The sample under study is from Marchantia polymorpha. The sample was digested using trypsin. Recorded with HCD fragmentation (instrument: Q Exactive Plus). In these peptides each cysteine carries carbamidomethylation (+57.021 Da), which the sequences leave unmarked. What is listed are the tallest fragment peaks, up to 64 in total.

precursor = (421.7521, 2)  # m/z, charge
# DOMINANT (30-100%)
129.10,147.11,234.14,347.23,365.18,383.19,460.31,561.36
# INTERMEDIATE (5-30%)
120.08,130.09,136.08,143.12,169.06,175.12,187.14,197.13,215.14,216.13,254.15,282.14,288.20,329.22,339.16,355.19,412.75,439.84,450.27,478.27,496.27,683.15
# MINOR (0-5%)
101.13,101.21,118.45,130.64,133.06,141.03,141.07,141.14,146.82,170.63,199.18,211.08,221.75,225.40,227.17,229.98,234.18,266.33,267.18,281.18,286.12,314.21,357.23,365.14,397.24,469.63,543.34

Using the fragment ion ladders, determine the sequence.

With a charge of 2+, the precursor at m/z 421.7521 amounts to 841.490 Da as a neutral molecule.

y series from the C-terminal end, starting value H2O + H+ (19.018):
y1 147.11: +128.09 = K
y2 234.14: +87.03 = S
y3 347.23: +113.09 = L/I
y4 460.31: +113.08 = L/I
y5 561.36: +101.05 = T
Remainder from the last y ion to MH+: 281.14 = a gap (residues unknown)

b ladder (N-terminus first), start = proton (1.007):
b(n) 169.06: +168.05 = a gap (residues unknown)
b(n) 282.14: +113.08 = L/I
b(n) 383.19: +101.05 = T
b(n) 496.27: +113.08 = L/I
What is left from the last b ion to MH+ less water: 328.22 = a gap (residues unknown)

From these steps alone: (168.05 Da)LTLLSK. Mass does not tell L from I, so L stands for either.

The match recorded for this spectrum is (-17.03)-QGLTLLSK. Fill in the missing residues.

- (-17.03)-QG: calculated 168.053, observed 168.05
The peptide's calculated mass is 841.491 Da.

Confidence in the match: secure, 99%
Marked peaks: 234.14 (y2); 347.23 (y3); 365.18 (b4-H2O); 460.31 (y4); 383.19 (b4); 147.11 (y1); 561.36 (y5); 129.10 (y1-H2O); 187.14 (LT-CO internal); 254.15 (a3); 216.13 (y2-H2O); 215.14 (LT internal); 282.14 (b3); 478.27 (b5-H2O); 130.09 (y1-NH3); 197.13 (LT-H2O internal); 169.06 (b2); 355.19 (a4); 496.27 (b5); 329.22 (y3-H2O); 412.75 (p-H2O++); 199.18 (LL-CO internal); 141.07 (a2); 227.17 (LL internal); 357.23 (y7-H2O++); 314.21 (LLS internal); 281.18 (y5++)